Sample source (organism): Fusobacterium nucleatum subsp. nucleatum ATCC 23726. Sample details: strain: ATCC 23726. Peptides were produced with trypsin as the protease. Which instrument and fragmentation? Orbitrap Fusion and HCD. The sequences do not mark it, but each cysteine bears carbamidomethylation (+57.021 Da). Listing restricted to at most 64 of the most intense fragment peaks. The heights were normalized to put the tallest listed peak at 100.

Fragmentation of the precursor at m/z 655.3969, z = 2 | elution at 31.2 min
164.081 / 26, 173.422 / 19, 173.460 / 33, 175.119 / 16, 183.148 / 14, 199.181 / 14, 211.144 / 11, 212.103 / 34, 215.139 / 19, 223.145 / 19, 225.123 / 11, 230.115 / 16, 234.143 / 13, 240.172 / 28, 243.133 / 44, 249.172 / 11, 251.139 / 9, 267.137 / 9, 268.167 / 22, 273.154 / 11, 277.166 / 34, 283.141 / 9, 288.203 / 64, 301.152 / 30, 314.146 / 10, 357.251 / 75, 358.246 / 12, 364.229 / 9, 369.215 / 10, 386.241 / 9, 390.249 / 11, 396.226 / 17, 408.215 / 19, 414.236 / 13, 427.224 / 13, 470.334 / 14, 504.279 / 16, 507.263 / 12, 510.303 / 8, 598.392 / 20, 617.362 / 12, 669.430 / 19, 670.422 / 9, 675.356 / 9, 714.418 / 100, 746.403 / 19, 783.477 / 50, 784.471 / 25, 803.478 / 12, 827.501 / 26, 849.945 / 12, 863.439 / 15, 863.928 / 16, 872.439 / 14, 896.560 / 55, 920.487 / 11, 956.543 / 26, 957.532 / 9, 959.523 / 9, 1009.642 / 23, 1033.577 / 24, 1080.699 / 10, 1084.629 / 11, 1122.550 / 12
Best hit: GTAALLNAGALPIK (prob. 99%)
Modified residues: none; Calculated monoisotopic mass: 1308.7765 Da; Precursor mass error: +2.1 ppm; Intensity explained: 33%; Bond coverage: 8 of 13; Source protein: Protein translocase subunit SecD (secD, D5RBP1); Order taken from the database: G1-A3, G9-A10, P12-K14
Ion assignments: b(3)-H2O 212.103 | b(3) 230.115 | a(4) 273.154 | b(4)-H2O 283.141 | b(4) 301.152 | int(NAGA) 314.146 | y(3) 357.251 | a(5) 386.241 | b(5)-H2O 396.226 | b(5) 414.236 | y(4) 470.334 | y(6) 598.392 | y(7) 669.430 | y(8) 783.477 | y(9) 896.560 | y(10) 1009.642 | b(12)-NH3 1033.577 | y(11) 1080.699